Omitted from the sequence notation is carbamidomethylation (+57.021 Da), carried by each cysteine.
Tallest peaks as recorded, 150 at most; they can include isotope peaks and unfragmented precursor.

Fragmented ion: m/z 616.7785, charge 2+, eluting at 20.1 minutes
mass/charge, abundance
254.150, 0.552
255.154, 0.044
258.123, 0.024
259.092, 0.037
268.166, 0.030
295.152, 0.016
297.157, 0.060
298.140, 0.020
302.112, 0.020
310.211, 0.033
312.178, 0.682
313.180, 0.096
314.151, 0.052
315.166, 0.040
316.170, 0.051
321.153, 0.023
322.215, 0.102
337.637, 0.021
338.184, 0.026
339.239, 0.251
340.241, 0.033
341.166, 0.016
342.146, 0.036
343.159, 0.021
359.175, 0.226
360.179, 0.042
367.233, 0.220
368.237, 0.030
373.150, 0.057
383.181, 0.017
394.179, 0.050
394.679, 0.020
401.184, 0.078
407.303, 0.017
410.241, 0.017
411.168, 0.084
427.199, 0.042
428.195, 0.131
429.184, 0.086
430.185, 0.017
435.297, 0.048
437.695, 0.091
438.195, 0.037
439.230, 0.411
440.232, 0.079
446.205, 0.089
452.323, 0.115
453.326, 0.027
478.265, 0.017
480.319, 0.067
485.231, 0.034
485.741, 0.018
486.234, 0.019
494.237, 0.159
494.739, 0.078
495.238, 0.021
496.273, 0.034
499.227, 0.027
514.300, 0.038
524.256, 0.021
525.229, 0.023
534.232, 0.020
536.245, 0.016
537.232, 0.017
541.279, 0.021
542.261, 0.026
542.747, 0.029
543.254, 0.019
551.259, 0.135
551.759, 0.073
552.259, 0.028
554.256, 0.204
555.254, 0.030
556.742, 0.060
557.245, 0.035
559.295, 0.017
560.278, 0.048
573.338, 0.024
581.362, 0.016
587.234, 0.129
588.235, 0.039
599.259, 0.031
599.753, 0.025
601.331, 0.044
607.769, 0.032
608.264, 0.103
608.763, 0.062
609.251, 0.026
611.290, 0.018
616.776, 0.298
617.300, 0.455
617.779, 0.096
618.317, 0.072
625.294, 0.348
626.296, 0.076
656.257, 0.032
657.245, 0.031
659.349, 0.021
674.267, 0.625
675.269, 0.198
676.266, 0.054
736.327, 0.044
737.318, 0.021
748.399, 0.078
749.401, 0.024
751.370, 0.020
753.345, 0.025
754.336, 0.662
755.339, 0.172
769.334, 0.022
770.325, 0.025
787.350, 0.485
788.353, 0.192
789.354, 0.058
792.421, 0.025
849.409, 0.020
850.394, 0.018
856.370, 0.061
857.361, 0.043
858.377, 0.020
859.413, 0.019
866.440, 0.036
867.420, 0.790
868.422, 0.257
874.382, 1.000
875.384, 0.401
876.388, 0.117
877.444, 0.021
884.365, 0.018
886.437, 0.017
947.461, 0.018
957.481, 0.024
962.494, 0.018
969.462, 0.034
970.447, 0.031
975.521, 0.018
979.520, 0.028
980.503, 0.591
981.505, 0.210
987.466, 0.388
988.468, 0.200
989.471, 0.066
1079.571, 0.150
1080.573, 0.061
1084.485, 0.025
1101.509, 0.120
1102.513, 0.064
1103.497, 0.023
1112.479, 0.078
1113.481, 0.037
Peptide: MNLSLSCDHR
P(correct): 99%
Mods: only the fixed ones
Molecular formula: C48H81N17O17S2
Theoretical neutral mass: 1231.5438 Da
Matched intensity: 48%
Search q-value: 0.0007
Stretches of unproven order: H9-R10
What each peak is:
- 312.178: y2
- 427.199: y3
- 587.234: y4
- 674.267: y5
- 337.637: y5²⁺
- 787.350: y6
- 394.179: y6²⁺
- 874.382: y7
- 437.695: y7²⁺
- 987.466: y8
- 494.237: y8²⁺
- 1101.509: y9
- 551.259: y9²⁺
- 359.175: b3
- 446.205: b4
- 559.295: b5
- 295.152: y2-NH3
- 656.257: y5-H2O
- 657.245: y5-NH3
- 769.334: y6-H2O
- 770.325: y6-NH3
- 856.370: y7-H2O
- 857.361: y7-NH3
- 969.462: y8-H2O
- 970.447: y8-NH3
- 485.231: y8-H2O²⁺
- 1084.485: y9-NH3
- 542.747: y9-NH3²⁺
- 341.166: b3-H2O
- 342.146: b3-NH3
- 428.195: b4-H2O
- 429.184: b4-NH3
- 541.279: b5-H2O
- 542.261: b5-NH3
- 607.769: precursor-H2O²⁺
- 608.264: precursor-NH3²⁺
- 616.776: precursor²⁺
- 297.157: int. NLS-H2O
- 315.166: int. NLS
- 313.180: y2 iso1
- 360.179: b3 iso1
- 394.679: y6²⁺ iso1
- 430.185: b4-NH3 iso1
- 438.195: y7²⁺ iso1
- 494.739: y8²⁺ iso1
- 495.238: y8²⁺ iso2
- 551.759: y9²⁺ iso1
- 552.259: y9²⁺ iso2
- 588.235: y4 iso1
- 608.763: precursor-NH3²⁺ iso1
- 675.269: y5 iso1
- 676.266: y5 iso2
- 788.353: y6 iso1
- 789.354: y6 iso2
- 875.384: y7 iso1
- 876.388: y7 iso2
- 988.468: y8 iso1
- 989.471: y8 iso2
- 1102.513: y9 iso1

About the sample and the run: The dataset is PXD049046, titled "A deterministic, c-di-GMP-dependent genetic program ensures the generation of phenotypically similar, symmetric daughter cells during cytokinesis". The sample material stems from Myxococcus xanthus. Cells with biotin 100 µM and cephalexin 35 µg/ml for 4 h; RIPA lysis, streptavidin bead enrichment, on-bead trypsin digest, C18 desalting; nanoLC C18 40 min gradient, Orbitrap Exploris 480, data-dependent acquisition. Experimental condition: material: cells; treatment: biotin 100 µM and cephalexin 35 µg/ml; time: 4 h; medium: 1% CTT liquid medium; extract: streptavidin enrichment of biotinylated proteins, on-bead tryptic digest. Digestion enzyme: trypsin. Spectra were recorded on Orbitrap Exploris 480 using HCD fragmentation.